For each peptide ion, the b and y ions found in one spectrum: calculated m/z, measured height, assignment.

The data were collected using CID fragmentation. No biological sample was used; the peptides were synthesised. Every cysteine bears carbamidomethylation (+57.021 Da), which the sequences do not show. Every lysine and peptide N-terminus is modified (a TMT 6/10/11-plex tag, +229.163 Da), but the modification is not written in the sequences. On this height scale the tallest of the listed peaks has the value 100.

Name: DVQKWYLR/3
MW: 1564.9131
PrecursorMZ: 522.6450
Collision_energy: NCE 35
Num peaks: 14
175.119 16 y1
288.203 2 y2
345.197 22 b1
444.266 5 b2
451.266 10 y3
465.295 45 b4++
497.805 5 y5++
558.334 48 b5++
561.835 7 y6++
572.324 4 b3
611.369 76 y7++
637.346 5 y4
639.866 85 b6++
696.408 100 b7++

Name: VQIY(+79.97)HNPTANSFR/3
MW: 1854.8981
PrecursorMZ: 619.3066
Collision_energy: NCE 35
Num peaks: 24
322.187 1 y2
329.239 2 b1
396.704 5 y7++
409.219 2 y3
453.725 4 y8++
457.297 4 b2
475.739 21 b5++
522.255 3 y9++
523.262 7 y4
532.760 100 b6++
570.381 10 b3
581.286 23 b7++
594.299 9 y5
643.769 3 y10++
695.347 5 y6
724.350 3 b10++
767.866 1 b11++
792.400 83 y7
813.411 16 b4
841.401 3 b12++
906.443 11 y8
950.470 6 b5
1043.502 1 y9
1064.513 5 b6

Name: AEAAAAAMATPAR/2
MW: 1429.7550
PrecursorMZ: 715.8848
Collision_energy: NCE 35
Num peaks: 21
246.156 3 y2
301.207 100 b1
343.209 12 y3
430.250 63 b2
444.257 11 y4
501.287 47 b3
515.294 12 y5
572.324 63 b4
643.361 90 b5
646.334 25 y6
785.435 79 b7
788.408 41 y8
859.445 55 y9
916.476 37 b8
930.483 52 y10
987.513 52 b9
1001.520 84 y11
1088.561 41 b10
1130.562 49 y12
1185.614 1 b11
1256.651 22 b12

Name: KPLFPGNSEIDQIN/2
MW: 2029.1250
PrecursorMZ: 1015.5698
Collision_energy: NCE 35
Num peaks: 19
587.428 36 b1
606.879 2 b7++
650.395 4 b8++
714.916 16 b9++
771.458 11 b10++
797.565 10 b3
828.972 47 b11++
893.001 100 b12++
944.633 42 b4
949.543 62 b13++
1086.506 14 y10
1098.708 1 b6
1212.750 4 b7
1233.575 3 y11
1299.782 2 b8
1428.825 5 b9
1443.711 8 y13
1541.909 4 b10
1656.936 3 b11

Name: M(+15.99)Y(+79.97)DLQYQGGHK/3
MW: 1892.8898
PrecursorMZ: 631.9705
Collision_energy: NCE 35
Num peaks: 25
257.171 29 y2++
285.682 17 y3++
314.192 47 y4++
376.276 68 y1
377.206 26 b1
378.222 18 y5++
459.753 100 y6++
513.335 40 y2
523.783 5 y7++
570.356 42 y3
580.325 45 y8++
620.235 23 b2
627.378 43 y4
637.838 1 y9++
735.262 59 b3
755.436 17 y5
759.353 12 y10++
759.818 19 b10++
848.346 22 b4
918.500 15 y6
976.405 59 b5
1139.468 16 b6
1267.527 7 b7
1324.548 3 b8
1381.570 4 b9

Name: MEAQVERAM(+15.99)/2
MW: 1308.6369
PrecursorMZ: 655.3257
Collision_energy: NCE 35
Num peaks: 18
237.090 4 y2
361.211 17 b1
375.184 3 y6++
393.191 17 y3
490.253 47 b2
522.234 7 y4
537.284 100 b7++
561.290 13 b3
572.803 95 b8++
621.302 7 y5
689.349 25 b4
749.361 6 y6
788.417 32 b5
820.398 33 y7
917.460 45 b6
949.441 18 y8
1073.561 1 b7
1144.598 3 b8

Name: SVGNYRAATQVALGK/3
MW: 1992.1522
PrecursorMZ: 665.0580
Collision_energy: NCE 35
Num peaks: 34
273.694 3 y3++
317.202 11 b1
376.276 25 y1
416.271 11 b2
433.297 81 y2
453.753 19 b6++
473.292 11 b3
489.272 6 b7++
544.337 3 y9++
546.381 69 y3
575.314 8 b9++
587.335 14 b4
617.418 100 y4
622.388 19 y10++
639.344 56 b10++
688.878 44 b11++
703.919 6 y11++
716.487 31 y5
724.396 100 b12++
750.398 14 b5
760.941 8 y12++
780.938 61 b13++
789.452 50 y13++
809.449 22 b14++
838.986 44 y14++
844.545 11 y6
945.593 6 y7
1016.630 6 y8
1048.574 6 b8
1087.667 14 y9
1277.680 3 b10
1376.748 3 b11
1447.786 6 b12
1560.870 6 b13

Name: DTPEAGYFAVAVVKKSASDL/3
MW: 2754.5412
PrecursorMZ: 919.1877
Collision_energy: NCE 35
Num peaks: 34
345.197 27 b1
446.245 27 b2
603.877 13 y7++
653.411 20 y8++
672.340 33 b4
702.945 20 y9++
738.464 27 y10++
743.377 20 b5
787.998 13 y11++
800.399 60 b6
823.516 20 y12++
849.488 40 y6
897.050 27 y13++
954.038 53 b14++
963.462 60 b7
978.582 7 y14++
1007.093 20 y15++
1042.611 40 y16++
1107.133 7 y17++
1110.531 20 b8
1132.667 13 b15++
1155.659 100 y18++
1181.568 33 b9
1206.183 27 y19++
1206.746 80 y7
1255.217 13 b18++
1280.636 20 b10
1305.814 40 y8
1351.673 20 b11
1404.883 20 y9
1450.742 7 b12
1475.920 27 y10
1549.810 7 b13
1574.988 7 y11

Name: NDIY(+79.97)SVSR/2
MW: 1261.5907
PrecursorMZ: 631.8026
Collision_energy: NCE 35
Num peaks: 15
262.151 21 y2
344.213 22 b1
361.219 7 y3
402.686 1 y6++
448.251 7 y4
459.240 100 b2
460.200 19 y7++
572.324 23 b3
691.281 12 y5
804.365 92 y6
815.354 16 b4
902.386 18 b5
919.392 23 y7
1001.454 25 b6
1088.486 14 b7